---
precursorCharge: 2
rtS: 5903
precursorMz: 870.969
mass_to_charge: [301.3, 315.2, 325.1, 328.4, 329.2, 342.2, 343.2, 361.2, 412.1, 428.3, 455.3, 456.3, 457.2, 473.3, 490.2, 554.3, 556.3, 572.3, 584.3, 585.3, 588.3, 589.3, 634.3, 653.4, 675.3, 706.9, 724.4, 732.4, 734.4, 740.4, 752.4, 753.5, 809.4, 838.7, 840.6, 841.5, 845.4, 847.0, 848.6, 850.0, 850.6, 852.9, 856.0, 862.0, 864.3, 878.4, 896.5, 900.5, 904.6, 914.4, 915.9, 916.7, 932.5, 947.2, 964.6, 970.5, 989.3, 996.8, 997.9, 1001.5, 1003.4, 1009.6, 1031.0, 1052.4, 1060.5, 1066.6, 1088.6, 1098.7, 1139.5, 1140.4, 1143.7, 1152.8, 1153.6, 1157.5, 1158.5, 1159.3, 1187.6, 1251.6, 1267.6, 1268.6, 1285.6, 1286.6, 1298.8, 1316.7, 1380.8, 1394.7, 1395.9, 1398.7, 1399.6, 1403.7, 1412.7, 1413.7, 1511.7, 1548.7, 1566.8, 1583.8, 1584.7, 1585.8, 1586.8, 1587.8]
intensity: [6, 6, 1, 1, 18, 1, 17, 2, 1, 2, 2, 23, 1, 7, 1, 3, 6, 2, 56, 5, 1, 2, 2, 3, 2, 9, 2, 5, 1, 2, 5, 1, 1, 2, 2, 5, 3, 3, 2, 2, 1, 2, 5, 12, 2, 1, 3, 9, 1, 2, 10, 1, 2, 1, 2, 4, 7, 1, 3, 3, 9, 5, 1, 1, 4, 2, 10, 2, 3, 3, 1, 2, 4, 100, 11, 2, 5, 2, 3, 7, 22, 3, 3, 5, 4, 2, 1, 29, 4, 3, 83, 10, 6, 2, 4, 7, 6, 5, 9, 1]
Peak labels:
| m/z | ion |
|---|---|
| 315.2 | a1 |
| 343.2 | b1 |
| 428.3 | a2 |
| 456.3 | b2 |
| 457.2 | b2 13C |
| 556.3 | a3 |
| 584.3 | b3 |
| 585.3 | b3 13C |
| 653.4 | a4 |
| 675.3 | y5 |
| 732.4 | y6 |
| 752.4 | b5 |
| 753.5 | b5 13C |
| 845.4 | y7 |
| 862.0 | parent-H2O²⁺ |
| 896.5 | b7 |
| 1009.6 | b8 |
| 1060.5 | y10 |
| 1066.6 | b9 |
| 1139.5 | y11-H2O |
| 1153.6 | b10 |
| 1157.5 | y11 |
| 1158.5 | y11 13C |
| 1267.6 | y12-H2O |
| 1268.6 | y12-NH3 |
| 1285.6 | y12 |
| 1286.6 | y12 13C |
| 1298.8 | b11-H2O |
| 1316.7 | b11 |
| 1398.7 | y13 |
| 1399.6 | y13 13C |
| 1403.7 | b12 |
| 1548.7 | b13-H2O |
| 1566.8 | b13 |
ID: (tmt)-LLQPAGSLGSYSYR, probability 90%
Mods: a TMT 6/10/11-plex tag on the N-terminus; Theoretical neutral mass: 1739.9409 Da; Bonds covered: 12 of 13; Source protein: Prostaglandin-H2 D-isomerase (PTGDS, P41222); Location: 95-108; Protein's organism: Homo sapiens

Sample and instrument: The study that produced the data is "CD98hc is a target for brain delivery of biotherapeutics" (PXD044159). The sample is from Homo sapiens. Proteolysis was carried out with trypsin. The spectra come from Orbitrap Fusion, and fragmentation was by CID. Low-resolution MS/MS; allow 0.5 m/z on fragment masses.